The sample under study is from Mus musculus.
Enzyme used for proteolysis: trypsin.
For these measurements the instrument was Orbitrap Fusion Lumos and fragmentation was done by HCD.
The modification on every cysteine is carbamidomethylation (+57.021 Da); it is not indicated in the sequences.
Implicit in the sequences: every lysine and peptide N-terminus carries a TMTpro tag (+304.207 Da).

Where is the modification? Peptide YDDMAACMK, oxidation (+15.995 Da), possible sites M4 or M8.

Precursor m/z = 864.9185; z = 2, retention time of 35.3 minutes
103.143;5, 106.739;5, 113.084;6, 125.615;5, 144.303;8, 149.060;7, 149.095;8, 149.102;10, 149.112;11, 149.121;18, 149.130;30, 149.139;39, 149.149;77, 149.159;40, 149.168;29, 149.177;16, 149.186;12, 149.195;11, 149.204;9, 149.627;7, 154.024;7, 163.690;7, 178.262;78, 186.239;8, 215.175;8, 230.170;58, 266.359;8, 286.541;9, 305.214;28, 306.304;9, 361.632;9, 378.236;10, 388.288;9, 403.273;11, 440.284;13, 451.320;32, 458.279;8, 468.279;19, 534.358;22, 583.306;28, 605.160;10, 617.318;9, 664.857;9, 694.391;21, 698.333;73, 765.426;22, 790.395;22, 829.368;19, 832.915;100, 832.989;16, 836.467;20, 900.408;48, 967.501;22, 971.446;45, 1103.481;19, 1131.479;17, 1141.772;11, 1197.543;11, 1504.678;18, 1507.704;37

M8 accounts for b4 at 829.368, b5 at 900.408 and b6 at 971.446, which M4 cannot do. The site is M8: YDDMAACM(ox)K.

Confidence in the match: very strong, 99%
Peaks accounted for:
305.214,intact tag
440.284,a1
451.320,y1
468.279,b1
534.358,y2-CH4SO
583.306,b2
694.391,y3-CH4SO
698.333,b3
765.426,y4-CH4SO
829.368,b4
832.915,parent-CH4SO++
836.467,y5-CH4SO
900.408,b5
967.501,y6-CH4SO
971.446,b6
1103.481,a7
1131.479,b7